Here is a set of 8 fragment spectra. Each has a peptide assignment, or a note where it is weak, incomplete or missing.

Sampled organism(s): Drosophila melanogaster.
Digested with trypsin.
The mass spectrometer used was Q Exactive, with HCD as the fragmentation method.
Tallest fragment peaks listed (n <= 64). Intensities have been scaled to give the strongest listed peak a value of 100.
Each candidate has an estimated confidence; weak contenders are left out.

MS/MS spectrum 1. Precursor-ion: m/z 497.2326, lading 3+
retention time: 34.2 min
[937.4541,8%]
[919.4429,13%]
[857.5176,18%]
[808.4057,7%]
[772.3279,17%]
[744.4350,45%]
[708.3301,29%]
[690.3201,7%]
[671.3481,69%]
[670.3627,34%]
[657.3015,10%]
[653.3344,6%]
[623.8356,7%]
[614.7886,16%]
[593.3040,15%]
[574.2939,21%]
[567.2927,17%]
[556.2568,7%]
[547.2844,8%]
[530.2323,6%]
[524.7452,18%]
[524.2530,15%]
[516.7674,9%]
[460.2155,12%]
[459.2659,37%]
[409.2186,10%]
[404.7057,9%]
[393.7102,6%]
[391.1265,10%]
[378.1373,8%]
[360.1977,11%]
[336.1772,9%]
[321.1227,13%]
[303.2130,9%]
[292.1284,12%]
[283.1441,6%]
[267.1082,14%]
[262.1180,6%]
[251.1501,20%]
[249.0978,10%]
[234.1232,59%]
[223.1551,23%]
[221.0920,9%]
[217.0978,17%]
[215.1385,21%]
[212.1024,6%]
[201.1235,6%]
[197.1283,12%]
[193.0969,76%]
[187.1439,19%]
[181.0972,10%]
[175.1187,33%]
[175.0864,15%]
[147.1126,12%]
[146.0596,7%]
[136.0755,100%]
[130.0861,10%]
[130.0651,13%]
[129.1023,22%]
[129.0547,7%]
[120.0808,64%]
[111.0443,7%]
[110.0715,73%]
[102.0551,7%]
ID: NFYQEHPN(+0.98)VANR - firm, 99%
Ions assigned:
E immonium 102.0551
H immonium 110.0715
F immonium 120.0808
Y immonium 136.0755
y1 175.1187
a2 234.1232
EH-H2O internal 249.0978
b2 262.1180
EH internal 267.1082
YQ internal 292.1284
y6++ 336.1772
y3 360.1977
y7++ 404.7057
y4 459.2659
y9-H2O++ 524.2530
y9-NH3++ 524.7452
y5 574.2939
y10++ 614.7886
y6 671.3481
y7 808.4057
y8-H2O 919.4429
y8 937.4541

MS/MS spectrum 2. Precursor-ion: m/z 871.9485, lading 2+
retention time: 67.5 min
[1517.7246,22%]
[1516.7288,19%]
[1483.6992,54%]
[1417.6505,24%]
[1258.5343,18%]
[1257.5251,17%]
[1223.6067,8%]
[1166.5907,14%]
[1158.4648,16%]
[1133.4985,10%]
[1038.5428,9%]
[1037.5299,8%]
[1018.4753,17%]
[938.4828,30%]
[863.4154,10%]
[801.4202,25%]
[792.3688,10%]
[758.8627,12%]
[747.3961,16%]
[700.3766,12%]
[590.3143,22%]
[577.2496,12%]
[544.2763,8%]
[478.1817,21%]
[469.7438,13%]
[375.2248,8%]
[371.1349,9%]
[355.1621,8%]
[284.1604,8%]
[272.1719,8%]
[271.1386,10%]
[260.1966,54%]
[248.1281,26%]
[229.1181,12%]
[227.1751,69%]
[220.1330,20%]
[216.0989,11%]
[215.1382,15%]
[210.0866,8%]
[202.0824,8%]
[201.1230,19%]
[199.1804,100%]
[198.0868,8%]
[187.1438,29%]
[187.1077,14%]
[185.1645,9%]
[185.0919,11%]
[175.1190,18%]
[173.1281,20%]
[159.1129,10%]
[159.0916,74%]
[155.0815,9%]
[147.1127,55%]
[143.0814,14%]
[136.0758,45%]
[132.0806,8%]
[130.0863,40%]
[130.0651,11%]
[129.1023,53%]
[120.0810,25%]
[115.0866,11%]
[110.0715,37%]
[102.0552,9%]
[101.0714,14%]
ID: LIVGNLDYGVSNTDIK, carrying a sodium ion in place of a proton (+21.982 Da) at an undetermined site - good, 90%
Ions assigned:
y1-H2O 129.1023
y1-NH3 130.0863
Y immonium 136.0758
y1 147.1127
a2 199.1804
b2 227.1751
y2 260.1966
VGN internal 271.1386
y3 375.2248
y5 590.3143
b7 747.3961
y14++ 758.8627
y10 1133.4985
y13 1417.6505
b14 1483.6992
y14 1516.7288
y14 iso1 1517.7246

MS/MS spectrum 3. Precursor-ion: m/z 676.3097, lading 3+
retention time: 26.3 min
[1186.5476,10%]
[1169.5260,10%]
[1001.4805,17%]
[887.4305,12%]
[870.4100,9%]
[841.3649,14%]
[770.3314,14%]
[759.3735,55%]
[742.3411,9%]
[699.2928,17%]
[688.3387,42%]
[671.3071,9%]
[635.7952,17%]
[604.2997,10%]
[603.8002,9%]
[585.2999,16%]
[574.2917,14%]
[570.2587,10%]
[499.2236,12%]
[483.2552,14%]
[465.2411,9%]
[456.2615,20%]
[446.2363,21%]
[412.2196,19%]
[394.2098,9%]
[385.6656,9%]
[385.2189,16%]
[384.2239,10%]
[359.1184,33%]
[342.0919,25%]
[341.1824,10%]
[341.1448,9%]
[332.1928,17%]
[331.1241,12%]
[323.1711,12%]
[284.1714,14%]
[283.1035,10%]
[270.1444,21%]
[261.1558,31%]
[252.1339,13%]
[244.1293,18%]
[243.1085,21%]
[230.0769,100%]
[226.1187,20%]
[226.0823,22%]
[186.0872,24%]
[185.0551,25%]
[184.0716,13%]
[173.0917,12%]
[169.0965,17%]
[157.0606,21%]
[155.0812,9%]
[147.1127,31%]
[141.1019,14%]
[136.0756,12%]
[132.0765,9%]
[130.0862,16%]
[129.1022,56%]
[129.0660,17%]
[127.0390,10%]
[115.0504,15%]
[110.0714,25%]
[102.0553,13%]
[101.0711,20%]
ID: N(+0.98)NEPATAAAGQNQANQNANK - tentative, 55% or NN(+0.98)EPATAAAGQNQANQNANK - tentative, 45%
The peaks do not settle the modification site.
Ions assigned under the best match:
Q immonium 101.0711
E immonium 102.0553
AG internal 129.0660
y1-H2O 129.1022
y1-NH3 130.0862
PA-CO internal 141.1019
y1 147.1127
AT-H2O internal 155.0812
PA internal 169.0965
AT internal 173.0917
GQ internal 186.0872
b2 230.0769
QN internal 243.1085
y2-NH3 244.1293
PAT-H2O internal 252.1339
y2 261.1558
PAT internal 270.1444
a3 331.1241
y3 332.1928
NEP internal 341.1448
PATA internal 341.1824
b3-NH3 342.0919
b3 359.1184
PATAA internal 412.2196
y4 446.2363
PATAAA internal 483.2552
y5 574.2917
y6-NH3 671.3071
y6 688.3387
b7 699.2928
y7-NH3 742.3411
y7 759.3735
b8 770.3314
b9 841.3649
y8-NH3 870.4100
y8 887.4305
y9 1001.4805
y11-NH3 1169.5260
y11 1186.5476

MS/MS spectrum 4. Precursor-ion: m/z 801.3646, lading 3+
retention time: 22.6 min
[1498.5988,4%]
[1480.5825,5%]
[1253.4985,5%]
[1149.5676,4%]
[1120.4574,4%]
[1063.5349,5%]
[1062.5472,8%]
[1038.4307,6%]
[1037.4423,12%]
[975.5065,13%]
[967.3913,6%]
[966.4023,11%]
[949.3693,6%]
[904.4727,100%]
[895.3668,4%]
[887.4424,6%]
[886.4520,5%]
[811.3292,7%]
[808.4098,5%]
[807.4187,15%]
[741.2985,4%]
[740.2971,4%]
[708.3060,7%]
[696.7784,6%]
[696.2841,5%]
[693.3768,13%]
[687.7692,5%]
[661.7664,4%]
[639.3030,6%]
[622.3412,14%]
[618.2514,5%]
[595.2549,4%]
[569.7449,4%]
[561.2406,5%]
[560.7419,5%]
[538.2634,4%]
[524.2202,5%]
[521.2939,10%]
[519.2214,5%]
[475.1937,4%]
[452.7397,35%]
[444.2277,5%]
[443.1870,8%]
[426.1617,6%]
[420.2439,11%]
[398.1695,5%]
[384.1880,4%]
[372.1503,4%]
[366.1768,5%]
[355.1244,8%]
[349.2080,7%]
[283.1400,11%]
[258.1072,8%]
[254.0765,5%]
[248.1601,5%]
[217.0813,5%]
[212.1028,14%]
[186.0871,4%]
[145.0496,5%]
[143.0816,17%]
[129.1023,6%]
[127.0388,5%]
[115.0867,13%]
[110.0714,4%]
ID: AAN(+0.98)NAAGHGSNATDSSAPNATTATTK - good, 95%
Ions assigned:
H immonium 110.0714
a2 115.0867
y1-H2O 129.1023
b2 143.0816
NA internal 186.0871
PN internal 212.1028
TD internal 217.0813
y2 248.1601
b3 258.1072
APN internal 283.1400
y3 349.2080
b4-NH3 355.1244
b4 372.1503
PNAT internal 384.1880
y4 420.2439
b5-NH3 426.1617
b5 443.1870
y9-NH3++ 444.2277
y9++ 452.7397
b11-NH3++ 475.1937
b12++ 519.2214
y5 521.2939
b13-H2O++ 560.7419
b13-NH3++ 561.2406
b13++ 569.7449
b14-H2O++ 618.2514
y6 622.3412
b15-H2O++ 661.7664
y7 693.3768
b8 708.3060
b17-NH3++ 741.2985
y8 807.4187
y9-H2O 886.4520
y9-NH3 887.4424
y9 904.4727
b11-NH3 949.3693
b11 966.4023
y10 975.5065
b12 1037.4423
y11 1062.5472
y12 1149.5676
b14 1253.4985
b17-H2O 1480.5825
b17 1498.5988

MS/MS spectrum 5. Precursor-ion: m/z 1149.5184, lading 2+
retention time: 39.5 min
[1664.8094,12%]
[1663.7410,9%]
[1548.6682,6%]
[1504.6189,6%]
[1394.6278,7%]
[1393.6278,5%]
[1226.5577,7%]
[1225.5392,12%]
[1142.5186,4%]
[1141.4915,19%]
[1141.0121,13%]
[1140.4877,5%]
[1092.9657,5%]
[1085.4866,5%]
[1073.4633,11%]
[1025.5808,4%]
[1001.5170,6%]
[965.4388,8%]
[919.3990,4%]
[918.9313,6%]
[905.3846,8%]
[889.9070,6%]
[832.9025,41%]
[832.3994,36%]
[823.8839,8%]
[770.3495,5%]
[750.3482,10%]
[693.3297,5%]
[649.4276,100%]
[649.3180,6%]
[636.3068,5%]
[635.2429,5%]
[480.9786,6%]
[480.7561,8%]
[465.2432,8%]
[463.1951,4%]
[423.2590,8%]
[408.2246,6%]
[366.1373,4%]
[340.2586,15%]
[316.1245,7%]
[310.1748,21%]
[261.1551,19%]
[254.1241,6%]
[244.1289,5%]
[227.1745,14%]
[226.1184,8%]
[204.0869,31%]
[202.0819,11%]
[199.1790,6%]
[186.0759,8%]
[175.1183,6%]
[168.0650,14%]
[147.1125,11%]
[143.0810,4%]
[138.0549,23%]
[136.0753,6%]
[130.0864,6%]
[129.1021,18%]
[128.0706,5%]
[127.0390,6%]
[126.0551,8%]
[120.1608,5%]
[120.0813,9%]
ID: NSNFGN(+0.98)NRPAPYSQGGGGGGFNK - good, 95%
Ions assigned:
F immonium 120.0813
y1-H2O 129.1021
y1-NH3 130.0864
Y immonium 136.0753
y1 147.1125
b2 202.0819
y2-NH3 244.1289
y2 261.1551
b3 316.1245
y3 408.2246
b4 463.1951
y4 465.2432
b6 635.2429
y7 636.3068
y8 693.3297
y9 750.3482
y17-NH3++ 823.8839
y17++ 832.3994
y17++ iso1 832.9025
y18++ 889.9070
b8 905.3846
y11 965.4388
b10 1073.4633
prec-NH3++ 1141.0121
y13 1225.5392
y15 1393.6278
y15 iso1 1394.6278
b14 1548.6682

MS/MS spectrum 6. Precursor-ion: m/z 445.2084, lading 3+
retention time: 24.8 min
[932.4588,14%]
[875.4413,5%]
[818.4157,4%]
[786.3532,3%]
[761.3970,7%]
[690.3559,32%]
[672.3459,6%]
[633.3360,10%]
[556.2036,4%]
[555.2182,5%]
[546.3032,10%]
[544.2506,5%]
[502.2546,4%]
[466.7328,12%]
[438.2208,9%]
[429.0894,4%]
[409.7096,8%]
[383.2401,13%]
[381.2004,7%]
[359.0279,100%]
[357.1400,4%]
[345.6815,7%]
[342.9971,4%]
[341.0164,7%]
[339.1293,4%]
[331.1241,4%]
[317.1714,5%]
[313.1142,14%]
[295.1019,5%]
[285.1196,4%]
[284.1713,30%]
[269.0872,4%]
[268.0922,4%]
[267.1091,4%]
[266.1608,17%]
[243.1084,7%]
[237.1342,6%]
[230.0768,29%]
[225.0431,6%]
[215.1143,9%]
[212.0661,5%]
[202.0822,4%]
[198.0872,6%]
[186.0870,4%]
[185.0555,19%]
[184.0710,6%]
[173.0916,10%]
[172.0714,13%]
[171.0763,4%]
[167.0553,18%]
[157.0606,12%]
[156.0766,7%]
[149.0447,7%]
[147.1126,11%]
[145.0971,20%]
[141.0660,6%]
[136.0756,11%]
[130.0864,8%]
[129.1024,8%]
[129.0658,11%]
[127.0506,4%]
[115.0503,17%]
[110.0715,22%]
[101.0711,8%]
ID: N(+0.98)NTAGGGAGSYVHK - tentative, 55% or NN(+0.98)TAGGGAGSYVHK - tentative, 40%
The peaks do not settle the modification site.
Ions assigned under the best match:
AG-CO internal 101.0711
H immonium 110.0715
GG internal 115.0503
AG internal 129.0658
y1-H2O 129.1024
y1-NH3 130.0864
Y immonium 136.0756
TA-CO internal 145.0971
y1 147.1126
GGG internal 172.0714
TA internal 173.0916
AGG internal 186.0870
a2 202.0822
b2-H2O 212.0661
b2 230.0768
VH internal 237.1342
AGGG internal 243.1084
y2-H2O 266.1608
y2 284.1713
b3-H2O 313.1142
y5++ 317.1714
b3 331.1241
y6++ 345.6815
y7++ 381.2004
y3 383.2401
y8++ 409.7096
y9++ 438.2208
y10++ 466.7328
y11++ 502.2546
y4 546.3032
b7-H2O 555.2182
b7-NH3 556.2036
y5 633.3360
y6-H2O 672.3459
y6 690.3559
y7 761.3970
y8 818.4157
y9 875.4413
y10 932.4588

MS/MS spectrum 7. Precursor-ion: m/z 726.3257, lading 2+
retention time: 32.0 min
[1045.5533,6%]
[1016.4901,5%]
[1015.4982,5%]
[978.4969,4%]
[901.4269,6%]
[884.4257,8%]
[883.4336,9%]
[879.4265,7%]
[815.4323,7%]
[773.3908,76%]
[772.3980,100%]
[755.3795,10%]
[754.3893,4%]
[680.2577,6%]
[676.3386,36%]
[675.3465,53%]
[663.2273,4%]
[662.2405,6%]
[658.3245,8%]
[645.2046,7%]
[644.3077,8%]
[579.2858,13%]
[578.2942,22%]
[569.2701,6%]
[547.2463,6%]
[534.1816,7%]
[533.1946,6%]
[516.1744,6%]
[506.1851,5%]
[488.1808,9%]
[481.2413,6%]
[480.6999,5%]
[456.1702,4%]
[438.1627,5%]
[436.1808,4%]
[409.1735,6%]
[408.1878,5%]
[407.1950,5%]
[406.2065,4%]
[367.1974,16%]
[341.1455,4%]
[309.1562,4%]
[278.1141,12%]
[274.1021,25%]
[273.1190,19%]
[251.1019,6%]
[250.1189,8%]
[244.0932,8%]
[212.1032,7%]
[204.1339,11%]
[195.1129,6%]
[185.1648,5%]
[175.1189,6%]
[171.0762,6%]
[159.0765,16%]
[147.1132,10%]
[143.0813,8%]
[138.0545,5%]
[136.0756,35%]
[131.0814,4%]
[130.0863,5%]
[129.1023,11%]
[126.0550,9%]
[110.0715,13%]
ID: TGN(+0.98)YNEPPPNYGK - good, 90% or TGNYN(+0.98)EPPPNYGK - speculative, 5%
The peaks do not settle the modification site.
Ions assigned under the best match:
y1-H2O 129.1023
y1-NH3 130.0863
a2 131.0814
Y immonium 136.0756
y1 147.1132
b2 159.0765
PP internal 195.1129
y2 204.1339
PN internal 212.1032
NE internal 244.0932
YN-CO internal 250.1189
b3 274.1021
YN internal 278.1141
PPN internal 309.1562
NEP internal 341.1455
y3 367.1974
PPPN internal 406.2065
y4 481.2413
b5-H2O 533.1946
b5-NH3 534.1816
PPPNY internal 569.2701
y5 578.2942
y6-NH3 658.3245
b6-H2O 662.2405
b6-NH3 663.2273
y6 675.3465
b6 680.2577
y7-NH3 755.3795
y7 772.3980
y8-H2O 883.4336
y8-NH3 884.4257

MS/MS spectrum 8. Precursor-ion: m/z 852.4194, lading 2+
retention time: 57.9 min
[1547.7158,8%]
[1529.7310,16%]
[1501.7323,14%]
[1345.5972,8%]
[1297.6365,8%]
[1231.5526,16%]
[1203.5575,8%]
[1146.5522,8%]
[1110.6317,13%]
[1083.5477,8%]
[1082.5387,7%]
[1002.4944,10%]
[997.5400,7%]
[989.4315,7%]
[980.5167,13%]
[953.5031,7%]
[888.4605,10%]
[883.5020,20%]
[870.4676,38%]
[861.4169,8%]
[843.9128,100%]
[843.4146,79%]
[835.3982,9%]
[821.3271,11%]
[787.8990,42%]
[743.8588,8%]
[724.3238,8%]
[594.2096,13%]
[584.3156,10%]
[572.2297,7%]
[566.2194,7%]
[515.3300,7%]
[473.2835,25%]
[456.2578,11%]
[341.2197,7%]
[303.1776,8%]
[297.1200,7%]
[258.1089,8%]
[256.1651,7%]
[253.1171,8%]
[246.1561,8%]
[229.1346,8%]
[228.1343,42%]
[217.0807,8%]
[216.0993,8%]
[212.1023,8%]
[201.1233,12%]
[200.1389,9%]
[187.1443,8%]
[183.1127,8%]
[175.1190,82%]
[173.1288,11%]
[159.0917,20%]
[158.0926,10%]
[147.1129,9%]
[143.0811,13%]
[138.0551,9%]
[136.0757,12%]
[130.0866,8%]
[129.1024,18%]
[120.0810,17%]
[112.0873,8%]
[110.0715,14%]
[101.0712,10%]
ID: EANQEINPALENLAR, carrying a sodium ion in place of a proton (+21.982 Da) at an undetermined site - good, 90%
Ions assigned:
Q immonium 101.0712
R-NH3 immonium 112.0873
y1-NH3 158.0926
y1 175.1190
IN-CO internal 200.1389
NP internal 212.1023
IN internal 228.1343
y2 246.1561
b3-H2O 297.1200
y4-NH3 456.2578
y4 473.2835
a5 566.2194
y5-H2O 584.3156
b5 594.2096
y13-NH3++ 743.8588
y14++ 787.8990
b7 821.3271
prec-H2O++ 843.4146
prec-NH3++ 843.9128
y8 883.5020
y9-NH3 980.5167
b9 989.4315
y9 997.5400
y10 1110.6317
a11 1203.5575
b11 1231.5526
b12 1345.5972
a14 1501.7323
b14 1529.7310